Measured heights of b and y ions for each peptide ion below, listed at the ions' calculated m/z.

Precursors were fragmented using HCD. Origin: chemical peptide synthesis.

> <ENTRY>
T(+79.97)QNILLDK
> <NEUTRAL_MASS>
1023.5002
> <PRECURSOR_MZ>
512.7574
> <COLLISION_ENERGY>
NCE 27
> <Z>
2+
147.113 = 16 "y1"
262.140 = 28 "y2"
310.080 = 3 "b2"
375.224 = 29 "y3"
422.250 = 26 "y7(2+)"
488.308 = 40 "y4"
601.392 = 52 "y5"
715.435 = 100 "y6"
843.493 = 41 "y7"

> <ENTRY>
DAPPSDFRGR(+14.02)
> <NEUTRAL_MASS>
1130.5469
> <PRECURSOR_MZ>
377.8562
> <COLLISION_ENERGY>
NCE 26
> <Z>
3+
187.071 = 7 "b2"
189.135 = 1 "y1"
275.166 = 48 "y4(2+)"
332.680 = 1 "y5(2+)"
376.196 = 4 "y6(2+)"
424.722 = 100 "y7(2+)"
473.249 = 85 "y8(2+)"
549.326 = 2 "y4"
848.437 = 1 "y7"

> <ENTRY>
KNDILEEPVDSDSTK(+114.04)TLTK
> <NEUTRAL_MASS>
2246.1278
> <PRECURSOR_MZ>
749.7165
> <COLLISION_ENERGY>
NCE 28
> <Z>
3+
147.113 = 12 "y1"
248.160 = 16 "y2"
358.172 = 10 "b3"
361.245 = 7 "y3"
403.243 = 3 "y6(2+)"
421.716 = 7 "b7(2+)"
446.759 = 5 "y7(2+)"
462.292 = 18 "y4"
470.243 = 10 "b8(2+)"
471.256 = 22 "b4"
504.272 = 3 "y8(2+)"
519.777 = 1 "b9(2+)"
547.788 = 9 "y9(2+)"
577.290 = 2 "b10(2+)"
584.340 = 21 "b5"
605.302 = 12 "y10(2+)"
654.836 = 2 "y11(2+)"
678.320 = 2 "b12(2+)"
703.362 = 41 "y12(2+)"
713.383 = 28 "b6"
767.883 = 2 "y13(2+)"
805.478 = 16 "y6"
842.425 = 100 "b7"
888.947 = 3 "y15(2+)"
892.510 = 27 "y7"
939.478 = 3 "b8"
1007.537 = 17 "y8"
1038.547 = 12 "b9"
1094.569 = 23 "y9"
1153.573 = 8 "b10"
1209.596 = 44 "y10"
1308.664 = 6 "y11"
1355.633 = 2 "b12"
1405.717 = 9 "y12"

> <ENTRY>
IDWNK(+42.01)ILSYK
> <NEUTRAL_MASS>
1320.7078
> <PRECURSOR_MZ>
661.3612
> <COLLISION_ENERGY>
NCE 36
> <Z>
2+
147.113 = 47 "y1"
229.118 = 32 "b2"
310.176 = 44 "y2"
312.192 = 1 "y5(2+)"
397.208 = 100 "y3"
510.292 = 85 "y4"
529.241 = 10 "b4"
547.306 = 4 "y8(2+)"
623.376 = 61 "y5"
699.346 = 24 "b5"
793.482 = 50 "y6"
812.430 = 6 "b6"
907.525 = 87 "y7"
1093.604 = 34 "y8"
1208.631 = 41 "y9"

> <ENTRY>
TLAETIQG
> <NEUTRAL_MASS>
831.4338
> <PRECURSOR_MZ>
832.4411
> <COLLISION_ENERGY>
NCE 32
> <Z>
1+
204.098 = 58 "y2"
215.139 = 100 "b2"
286.176 = 63 "b3"
317.182 = 18 "y3"
415.219 = 62 "b4"
516.266 = 56 "b5"
547.272 = 4 "y5"
629.350 = 17 "b6"

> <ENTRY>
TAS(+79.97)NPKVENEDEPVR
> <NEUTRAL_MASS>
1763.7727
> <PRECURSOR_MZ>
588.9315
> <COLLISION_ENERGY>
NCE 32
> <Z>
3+
173.092 = 54 "b2"
175.119 = 26 "y1"
186.124 = 11 "y3(2+)"
274.187 = 4 "y2"
308.158 = 3 "y5(2+)"
340.090 = 6 "b3"
371.240 = 99 "y3"
429.701 = 3 "y7(2+)"
454.133 = 3 "b4"
454.200 = 4 "b8(2+)"
500.283 = 71 "y4"
575.742 = 4 "b10(2+)"
607.804 = 10 "y10(2+)"
615.310 = 100 "y5"
656.331 = 87 "y11(2+)"
713.352 = 15 "y12(2+)"
744.352 = 39 "y6"
778.349 = 4 "b7"
796.851 = 11 "y13(2+)"
858.395 = 36 "y7"
907.392 = 8 "b8"
987.438 = 37 "y8"
1086.506 = 37 "y9"
1214.601 = 6 "y10"

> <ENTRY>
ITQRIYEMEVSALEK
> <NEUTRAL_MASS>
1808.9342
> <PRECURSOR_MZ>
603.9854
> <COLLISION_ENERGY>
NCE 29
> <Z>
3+
147.113 = 69 "y1"
215.139 = 25 "b2"
276.155 = 19 "y2"
389.239 = 6 "y3"
452.748 = 6 "b7(2+)"
460.277 = 6 "y4"
499.299 = 12 "b4"
547.309 = 50 "y5"
612.383 = 12 "b5"
646.377 = 50 "y6"
734.379 = 19 "y12(2+)"
775.420 = 50 "y7"
798.409 = 62 "y13(2+)"
832.422 = 12 "b14(2+)"
848.932 = 100 "y14(2+)"
904.489 = 38 "b7"
906.460 = 31 "y8"
1035.529 = 19 "b8"
1164.572 = 12 "b9"

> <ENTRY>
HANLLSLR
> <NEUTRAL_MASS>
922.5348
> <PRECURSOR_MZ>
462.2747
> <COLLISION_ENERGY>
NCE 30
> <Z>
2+
175.119 = 16 "y1"
209.103 = 77 "b2"
288.203 = 2 "y2"
323.146 = 5 "b3"
375.235 = 9 "y3"
436.230 = 6 "b4"
488.319 = 18 "y4"
549.314 = 3 "b5"
601.403 = 20 "y5"
636.346 = 2 "b6"
715.446 = 100 "y6"
786.483 = 91 "y7"

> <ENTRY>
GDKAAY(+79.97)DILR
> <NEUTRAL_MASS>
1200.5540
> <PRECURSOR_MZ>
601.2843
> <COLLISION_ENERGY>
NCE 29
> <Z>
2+
173.056 = 2 "b2"
175.119 = 13 "y1"
288.203 = 4 "y2"
301.151 = 6 "b3"
372.188 = 24 "b4"
401.287 = 13 "y3"
443.225 = 8 "b5"
515.260 = 58 "y8(2+)"
516.314 = 6 "y4"
572.774 = 8 "y9(2+)"
686.255 = 2 "b6"
759.344 = 22 "y5"
801.281 = 5 "b7"
830.381 = 72 "y6"
901.418 = 100 "y7"
914.366 = 3 "b8"
1027.450 = 4 "b9"
1029.513 = 3 "y8"

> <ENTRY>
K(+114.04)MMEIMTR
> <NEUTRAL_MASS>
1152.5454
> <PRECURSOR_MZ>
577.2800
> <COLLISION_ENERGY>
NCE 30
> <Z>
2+
175.119 = 9 "y1"
276.167 = 8 "y2"
374.186 = 14 "b2"
407.207 = 19 "y3"
505.226 = 10 "b3"
634.269 = 3 "b4"
649.334 = 29 "y5"
747.353 = 3 "b5"
780.374 = 100 "y6"
878.393 = 1 "b6"
911.415 = 38 "y7"

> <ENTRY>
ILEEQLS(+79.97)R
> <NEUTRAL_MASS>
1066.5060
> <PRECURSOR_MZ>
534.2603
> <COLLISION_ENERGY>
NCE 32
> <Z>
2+
175.119 = 14 "y1"
227.175 = 100 "b2"
292.134 = 1 "y4(2+)"
342.117 = 8 "y2"
356.218 = 12 "b3"
455.201 = 2 "y3"
477.718 = 3 "y7(2+)"
583.260 = 3 "y4"
613.319 = 2 "b5"
712.303 = 11 "y5"
841.345 = 43 "y6"
954.429 = 26 "y7"

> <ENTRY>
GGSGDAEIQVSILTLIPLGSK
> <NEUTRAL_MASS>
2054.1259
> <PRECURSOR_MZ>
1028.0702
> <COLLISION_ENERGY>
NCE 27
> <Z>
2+
291.166 = 8 "y3"
374.131 = 4 "b5"
445.168 = 4 "b6"
501.303 = 100 "y5"
574.210 = 9 "b7"
614.387 = 10 "y6"
687.294 = 12 "b8"
727.471 = 6 "y7"
815.353 = 9 "b9"
828.519 = 14 "y8"
914.421 = 11 "b10"
941.603 = 23 "y9"
1001.453 = 6 "b11"
1054.687 = 14 "y10"
1114.537 = 4 "b12"
1141.719 = 37 "y11"
1227.622 = 4 "b13"
1240.787 = 21 "y12"
1368.846 = 21 "y13"
1481.930 = 17 "y14"
1554.837 = 9 "b16"
1610.973 = 4 "y15"